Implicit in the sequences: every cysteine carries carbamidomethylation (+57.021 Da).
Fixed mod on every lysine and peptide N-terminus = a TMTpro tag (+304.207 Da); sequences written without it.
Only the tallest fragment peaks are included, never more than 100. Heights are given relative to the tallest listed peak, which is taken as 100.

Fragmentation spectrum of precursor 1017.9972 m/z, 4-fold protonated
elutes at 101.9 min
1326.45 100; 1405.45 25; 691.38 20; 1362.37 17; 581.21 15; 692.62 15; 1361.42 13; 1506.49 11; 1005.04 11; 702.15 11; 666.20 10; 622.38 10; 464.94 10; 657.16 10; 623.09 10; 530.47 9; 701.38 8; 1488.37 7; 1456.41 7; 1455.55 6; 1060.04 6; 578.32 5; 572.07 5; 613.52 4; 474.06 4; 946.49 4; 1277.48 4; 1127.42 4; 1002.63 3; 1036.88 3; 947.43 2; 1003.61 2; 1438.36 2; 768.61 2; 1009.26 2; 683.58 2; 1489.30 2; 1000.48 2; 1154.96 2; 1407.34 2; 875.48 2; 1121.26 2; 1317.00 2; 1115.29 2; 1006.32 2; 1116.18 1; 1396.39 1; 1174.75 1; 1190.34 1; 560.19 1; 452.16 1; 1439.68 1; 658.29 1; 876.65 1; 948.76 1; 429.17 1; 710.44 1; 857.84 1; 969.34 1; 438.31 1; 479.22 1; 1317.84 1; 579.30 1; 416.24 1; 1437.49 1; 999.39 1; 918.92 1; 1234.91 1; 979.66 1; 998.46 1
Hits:
1) SSVLPSALTTSAPSSAVSVVSSVDPTHASDTGGES[Phospho]PGSR [55%]
2) SSVLPSALTTSAPSSAVSVVSSVDPTHAS[Phospho]DTGGESPGSR [5%]
3) SSVLPSALTTSAPSSAVSVVSS[Phospho]VDPTHASDTGGESPGSR [5%]
Identified fragments for the leading candidate:
b8++ 530.47
b3 578.32
b3 isotope 579.30
b4 691.38
y21-H2O+++ 702.15
y15++ 768.61
b7 946.49
b7 isotope 947.43
y26++ 1277.48
y28++ 1361.42
y14 1438.36
y30++ 1455.55

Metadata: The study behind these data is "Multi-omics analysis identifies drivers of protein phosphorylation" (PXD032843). Organism: Mus musculus. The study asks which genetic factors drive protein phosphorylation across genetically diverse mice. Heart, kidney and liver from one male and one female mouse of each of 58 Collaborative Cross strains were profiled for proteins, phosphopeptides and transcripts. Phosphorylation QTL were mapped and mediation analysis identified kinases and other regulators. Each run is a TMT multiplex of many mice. Sample details: strain: Collaborative Cross strains (mixed in multiplex); material: kidney; treatment: fasted 6 hours; extract: Fe-NTA phosphopeptide enrichment; multiplexed samples: male and female mice of 58 Collaborative Cross strains plus pooled reference. Proteolytic enzyme: trypsin. The fragmentation method was CID. MS2 resolution: low (0.5 m/z tolerance).